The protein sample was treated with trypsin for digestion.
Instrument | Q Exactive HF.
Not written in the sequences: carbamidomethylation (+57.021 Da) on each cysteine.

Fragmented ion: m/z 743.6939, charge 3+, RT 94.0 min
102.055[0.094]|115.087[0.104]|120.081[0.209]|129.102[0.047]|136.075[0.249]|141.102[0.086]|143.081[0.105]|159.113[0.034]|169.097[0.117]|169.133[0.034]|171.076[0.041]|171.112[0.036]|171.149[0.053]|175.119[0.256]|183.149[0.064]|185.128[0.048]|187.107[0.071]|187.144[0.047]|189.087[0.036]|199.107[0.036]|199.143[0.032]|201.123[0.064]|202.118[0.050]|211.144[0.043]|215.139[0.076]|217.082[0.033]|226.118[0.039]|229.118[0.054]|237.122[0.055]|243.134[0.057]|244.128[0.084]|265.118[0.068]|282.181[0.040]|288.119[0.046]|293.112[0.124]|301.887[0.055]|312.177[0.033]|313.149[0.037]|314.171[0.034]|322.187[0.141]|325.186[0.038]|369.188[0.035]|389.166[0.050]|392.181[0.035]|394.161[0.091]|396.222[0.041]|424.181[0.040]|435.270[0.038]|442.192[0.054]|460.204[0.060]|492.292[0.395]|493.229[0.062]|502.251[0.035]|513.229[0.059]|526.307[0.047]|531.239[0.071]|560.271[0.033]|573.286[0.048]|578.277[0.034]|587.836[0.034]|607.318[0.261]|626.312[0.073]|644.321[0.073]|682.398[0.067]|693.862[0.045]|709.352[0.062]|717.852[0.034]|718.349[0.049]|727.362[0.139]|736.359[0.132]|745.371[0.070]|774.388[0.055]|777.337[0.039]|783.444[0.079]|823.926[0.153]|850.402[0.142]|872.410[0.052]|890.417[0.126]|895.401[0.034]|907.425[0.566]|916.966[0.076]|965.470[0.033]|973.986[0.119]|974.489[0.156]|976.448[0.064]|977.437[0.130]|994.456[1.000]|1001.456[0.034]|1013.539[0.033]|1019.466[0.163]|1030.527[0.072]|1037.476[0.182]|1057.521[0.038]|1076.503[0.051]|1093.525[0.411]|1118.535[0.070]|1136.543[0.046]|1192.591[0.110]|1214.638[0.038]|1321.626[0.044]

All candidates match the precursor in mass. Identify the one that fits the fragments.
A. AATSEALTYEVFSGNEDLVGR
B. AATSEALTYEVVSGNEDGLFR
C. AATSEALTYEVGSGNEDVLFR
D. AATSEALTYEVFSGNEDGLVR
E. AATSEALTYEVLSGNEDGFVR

The answer is B. Counting the matched b and y ions gives 12 for A, 20 for B, 15 for C, 12 for D and 12 for E.

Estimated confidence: high, 99%
Labelled peaks: 175.119 [y1]; 322.187 [y2]; 435.270 [y3]; 492.292 [y4]; 607.318 [y5]; 736.359 [y6]; 850.402 [y7]; 907.425 [y8]; 994.456 [y9]; 1093.525 [y10]; 1192.591 [y11]; 1321.626 [y12]; 143.081 [b2]; 244.128 [b3]; 460.204 [b5]; 531.239 [b6]; 644.321 [b7]; 745.371 [b8]; 1037.476 [b10]; 1136.543 [b11]; 718.349 [y6-H2O]; 976.448 [y9-H2O]; 977.437 [y9-NH3]; 1076.503 [y10-NH3]; 226.118 [b3-H2O]; 313.149 [b4-H2O]; 442.192 [b5-H2O]; 513.229 [b6-H2O]; 626.312 [b7-H2O]; 727.362 [b8-H2O]; 890.417 [b9-H2O]; 1019.466 [b10-H2O]; 1118.535 [b11-H2O]; 115.087 [a2]; 159.113 [int VS-CO]; 169.097 [int VS-H2O]; 171.076 [int TS-H2O]; 171.112 [int GL]; 171.149 [int VV-CO]; 185.128 [int AL]; 187.107 [int VS]; 187.144 [int LT-CO]; 189.087 [int TS]; 199.143 [int VV]; 201.123 [int EV-CO]; 215.139 [int LT]; 217.082 [int SE]; 229.118 [int EV]; 237.122 [int TY-CO]; 265.118 [int TY]; 288.119 [int SEA]; 293.112 [int YE]; 314.171 [int EAL]; 389.166 [int ATSE]; 392.181 [int YEV]; 394.161 [int TYE]; 493.229 [int TYEV]; 102.055 [imm E]; 120.081 [imm F]; 136.075 [imm Y]